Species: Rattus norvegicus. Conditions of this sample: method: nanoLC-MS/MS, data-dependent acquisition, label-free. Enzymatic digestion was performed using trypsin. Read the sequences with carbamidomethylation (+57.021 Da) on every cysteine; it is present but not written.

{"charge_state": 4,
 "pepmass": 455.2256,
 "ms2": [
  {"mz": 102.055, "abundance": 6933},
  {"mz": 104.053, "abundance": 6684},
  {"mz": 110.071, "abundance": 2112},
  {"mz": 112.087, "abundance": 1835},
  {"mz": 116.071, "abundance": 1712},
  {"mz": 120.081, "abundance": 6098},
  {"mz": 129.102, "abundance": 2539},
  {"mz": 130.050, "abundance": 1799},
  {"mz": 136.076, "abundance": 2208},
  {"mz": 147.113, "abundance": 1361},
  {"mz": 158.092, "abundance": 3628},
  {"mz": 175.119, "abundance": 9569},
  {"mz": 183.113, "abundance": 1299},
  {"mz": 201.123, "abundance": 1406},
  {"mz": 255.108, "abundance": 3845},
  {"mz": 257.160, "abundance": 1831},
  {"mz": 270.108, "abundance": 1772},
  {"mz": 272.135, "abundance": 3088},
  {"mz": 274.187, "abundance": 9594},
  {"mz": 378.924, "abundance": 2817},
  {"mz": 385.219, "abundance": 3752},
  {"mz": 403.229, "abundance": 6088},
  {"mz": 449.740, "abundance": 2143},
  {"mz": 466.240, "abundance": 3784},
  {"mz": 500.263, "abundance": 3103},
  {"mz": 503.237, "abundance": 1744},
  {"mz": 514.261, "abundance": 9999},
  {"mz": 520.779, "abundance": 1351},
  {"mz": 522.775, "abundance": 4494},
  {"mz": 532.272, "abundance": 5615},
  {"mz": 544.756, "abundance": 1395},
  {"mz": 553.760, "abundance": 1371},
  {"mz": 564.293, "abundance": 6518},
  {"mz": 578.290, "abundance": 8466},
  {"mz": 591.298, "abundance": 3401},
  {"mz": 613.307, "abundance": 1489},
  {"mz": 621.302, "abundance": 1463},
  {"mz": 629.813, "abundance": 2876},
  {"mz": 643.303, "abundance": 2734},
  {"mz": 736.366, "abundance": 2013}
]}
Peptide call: DRLEEVREQMEEVR - 99%
Calculated mass: 1816.8738 Da | Precursor error: -0.3 ppm | Share of listed intensity explained: 59% | Cleavages seen: 10 of 13 | Observed mass: 1816.873 Da | Order taken from the database: D1-R2, V6-R7, E8-Q9
Labelled peaks: imm. E at 102.055; imm. M at 104.053; imm. R-NH3 at 112.087; y_1-NH3 at 158.092; y_1 at 175.119; b_2-NH3 at 255.108; y_2-NH3 at 257.160; b_2 at 272.135; y_2 at 274.187; b_3 at 385.219; y_3 at 403.229; b_7++ at 449.740; b_4 at 514.261; y_4 at 532.272; b_9++ at 578.290; b_5 at 643.303